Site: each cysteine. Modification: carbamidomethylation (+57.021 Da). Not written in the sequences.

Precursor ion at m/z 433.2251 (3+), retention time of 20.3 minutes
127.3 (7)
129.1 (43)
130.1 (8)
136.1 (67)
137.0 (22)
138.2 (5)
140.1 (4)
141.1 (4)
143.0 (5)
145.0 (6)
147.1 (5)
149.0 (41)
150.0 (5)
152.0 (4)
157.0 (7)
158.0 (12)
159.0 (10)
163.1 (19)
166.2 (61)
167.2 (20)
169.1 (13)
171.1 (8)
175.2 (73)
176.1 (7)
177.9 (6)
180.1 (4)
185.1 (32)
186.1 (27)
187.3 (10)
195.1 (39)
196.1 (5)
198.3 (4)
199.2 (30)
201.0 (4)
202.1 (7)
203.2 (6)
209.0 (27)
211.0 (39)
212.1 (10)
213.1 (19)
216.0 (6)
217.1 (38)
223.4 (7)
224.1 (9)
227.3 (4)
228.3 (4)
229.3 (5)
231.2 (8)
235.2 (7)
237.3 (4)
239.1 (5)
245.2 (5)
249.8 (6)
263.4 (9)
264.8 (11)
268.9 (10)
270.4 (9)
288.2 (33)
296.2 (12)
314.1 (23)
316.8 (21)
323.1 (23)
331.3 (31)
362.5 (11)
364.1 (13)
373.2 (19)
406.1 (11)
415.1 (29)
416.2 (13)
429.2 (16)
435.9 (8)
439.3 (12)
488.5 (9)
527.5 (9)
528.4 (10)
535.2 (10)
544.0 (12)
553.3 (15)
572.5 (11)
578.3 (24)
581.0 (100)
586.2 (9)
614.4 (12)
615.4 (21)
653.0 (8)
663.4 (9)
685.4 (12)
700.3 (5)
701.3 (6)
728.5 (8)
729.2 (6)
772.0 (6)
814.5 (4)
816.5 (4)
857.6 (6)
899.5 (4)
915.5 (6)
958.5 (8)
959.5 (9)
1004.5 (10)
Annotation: {"175.2": "y1", "331.3": "y2", "166.2": "y2(2+)", "316.8": "y5(2+)", "373.2": "y6(2+)", "488.5": "y8(2+)", "581.0": "y10(2+)", "195.1": "b2", "323.1": "b3", "553.3": "b5", "528.4": "y4-NH3"}
Possible sequences:
1) HGQTELSVDRR (0.99)
Precursor error: +0.0 ppm
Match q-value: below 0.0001
Protein match: Phosphoglycerate mutase (MSMEG_4305, A0R094)
Organism: Mycolicibacterium smegmatis
Measured neutral mass: 1296.653 Da
Order not shown by the fragments: T4-E5, S7-D9

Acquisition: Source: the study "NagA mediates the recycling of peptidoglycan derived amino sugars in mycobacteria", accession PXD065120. The sample was taken from Mycolicibacterium smegmatis. Conditions of this sample: material: whole cells; medium: Middlebrook 7H9; time: mid-exponential phase (OD600 0.8); genotype: nagA deletion mutant. The peptides result from digestion with trypsin. Spectrometer: Orbitrap Fusion. Expect fragment mass errors of up to 0.5 m/z.